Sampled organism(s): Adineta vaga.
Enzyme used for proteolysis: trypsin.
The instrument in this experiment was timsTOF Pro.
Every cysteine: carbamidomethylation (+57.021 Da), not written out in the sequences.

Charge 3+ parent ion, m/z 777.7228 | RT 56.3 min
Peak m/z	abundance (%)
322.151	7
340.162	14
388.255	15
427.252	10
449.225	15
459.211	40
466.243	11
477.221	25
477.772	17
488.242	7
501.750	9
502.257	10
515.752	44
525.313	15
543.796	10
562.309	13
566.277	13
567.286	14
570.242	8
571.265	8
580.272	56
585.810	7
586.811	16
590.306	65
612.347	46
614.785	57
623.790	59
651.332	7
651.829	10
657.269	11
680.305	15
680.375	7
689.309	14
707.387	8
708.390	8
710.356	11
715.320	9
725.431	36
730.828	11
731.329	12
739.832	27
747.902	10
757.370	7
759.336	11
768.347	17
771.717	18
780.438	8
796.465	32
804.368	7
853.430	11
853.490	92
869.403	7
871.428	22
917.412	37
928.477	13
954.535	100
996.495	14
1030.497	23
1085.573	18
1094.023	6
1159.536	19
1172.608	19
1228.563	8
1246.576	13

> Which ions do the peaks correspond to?
388.26 -> y3 +LQK, 525.31 -> y4 +H, 612.35 -> y5 +S, 725.43 -> y6 +I, 796.47 -> y7 +A, 853.49 -> y8 +G, 427.25 -> y8^2+, 954.54 -> y9 +T, 477.77 -> y9^2+, 1085.57 -> y10 +M, 1172.61 -> y11 +S, 586.81 -> y11^2+, 651.33 -> y12^2+ +E, 871.43 -> y16^2+, 996.50 -> y18^2+ +HL, 710.36 -> y19^3+ +H, 340.16 -> b3 +TTH, 477.22 -> b4 +H, 590.31 -> b5 +L, 917.41 -> b8 +PDD, 459.21 -> b8^2+, 1030.50 -> b9 +L, 515.75 -> b9^2+, 1159.54 -> b10 +E, 580.27 -> b10^2+, 1246.58 -> b11 +S, 623.79 -> b11^2+, 689.31 -> b12^2+ +M, 739.83 -> b13^2+ +T, 768.35 -> b14^2+ +G, 322.15 -> b3-H2O, 571.27 -> b10-H2O^2+, 1228.56 -> b11-H2O, 614.79 -> b11-H2O^2+, 680.31 -> b12-H2O^2+, 730.83 -> b13-H2O^2+, 759.34 -> b14-H2O^2+, 449.23 -> a4, 562.31 -> a5, 771.72 -> precursor-H2O^3+, 466.24 -> internal-SHLQ, 570.24 -> internal-PDDLE, 657.27 -> internal-PDDLES, 651.83 -> y12^2+ isotope, 731.33 -> b13-H2O^2+ isotope

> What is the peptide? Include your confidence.
TTHHLPDDLESMTGAISHLQK - 0.99